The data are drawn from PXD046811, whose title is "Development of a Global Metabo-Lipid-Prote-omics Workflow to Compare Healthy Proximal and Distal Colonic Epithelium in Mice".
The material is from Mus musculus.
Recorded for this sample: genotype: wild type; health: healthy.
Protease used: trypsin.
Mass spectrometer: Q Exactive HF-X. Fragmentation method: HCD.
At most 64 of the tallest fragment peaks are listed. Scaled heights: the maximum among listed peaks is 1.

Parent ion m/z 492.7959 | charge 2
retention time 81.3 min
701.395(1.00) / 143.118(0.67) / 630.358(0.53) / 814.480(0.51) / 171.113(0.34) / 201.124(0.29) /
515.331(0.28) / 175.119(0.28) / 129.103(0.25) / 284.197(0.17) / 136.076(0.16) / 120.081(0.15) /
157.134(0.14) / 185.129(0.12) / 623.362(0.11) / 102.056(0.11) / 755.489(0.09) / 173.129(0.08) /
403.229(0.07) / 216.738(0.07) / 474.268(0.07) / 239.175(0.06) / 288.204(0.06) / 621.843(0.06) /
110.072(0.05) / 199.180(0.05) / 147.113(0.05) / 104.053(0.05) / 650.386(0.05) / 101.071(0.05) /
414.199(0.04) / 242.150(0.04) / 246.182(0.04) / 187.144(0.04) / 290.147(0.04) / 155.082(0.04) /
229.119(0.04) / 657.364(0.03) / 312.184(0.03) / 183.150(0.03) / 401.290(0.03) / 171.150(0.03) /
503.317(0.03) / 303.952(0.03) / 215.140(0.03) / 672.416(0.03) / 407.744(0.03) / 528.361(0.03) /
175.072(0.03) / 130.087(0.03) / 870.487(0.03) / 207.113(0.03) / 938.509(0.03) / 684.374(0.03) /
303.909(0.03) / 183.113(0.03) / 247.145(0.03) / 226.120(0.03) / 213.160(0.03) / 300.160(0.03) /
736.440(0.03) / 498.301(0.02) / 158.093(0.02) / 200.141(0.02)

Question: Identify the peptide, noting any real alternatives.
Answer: GLLADNLIR, 0.99

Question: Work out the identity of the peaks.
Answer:
| m/z | ion |
|---|---|
| 143.118 | a2 |
| 157.134 | internal LA-CO |
| 158.093 | y1-NH3 |
| 171.113 | b2 |
| 175.119 | y1 |
| 185.129 | internal LA |
| 284.197 | b3 |
| 288.204 | y2 |
| 401.290 | y3 |
| 407.744 | y7++ |
| 414.199 | internal LADN |
| 498.301 | y4-NH3 |
| 515.331 | y4 |
| 630.358 | y5 |
| 684.374 | y6-NH3 |
| 701.395 | y6 |
| 814.480 | y7 |

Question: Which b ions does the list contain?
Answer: b2 and b3.

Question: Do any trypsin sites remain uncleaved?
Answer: None.